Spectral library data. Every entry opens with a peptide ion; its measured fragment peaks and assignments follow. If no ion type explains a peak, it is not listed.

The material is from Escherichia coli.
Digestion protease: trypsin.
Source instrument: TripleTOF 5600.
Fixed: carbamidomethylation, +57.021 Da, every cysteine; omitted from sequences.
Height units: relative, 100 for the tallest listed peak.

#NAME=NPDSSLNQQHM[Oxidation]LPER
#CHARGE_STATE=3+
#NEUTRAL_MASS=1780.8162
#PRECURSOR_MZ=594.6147
#mass|INTENSITY (%)|Annotation
110.068|25|immonium H
175.119|25|y1
184.110|38|a2
195.080|50|b2-NH3
398.188|25|internal HM[Oxidation]L
401.216|38|y3
661.336|75|y5
684.843|25|y11^2
728.357|100|y12^2
734.392|75|y6-CH4SO
785.868|38|y13^2
795.361|25|b14-H2O^2
798.400|66|y6
926.467|38|y7
990.512|38|y8-CH4SO
END
Match confidence: almost certain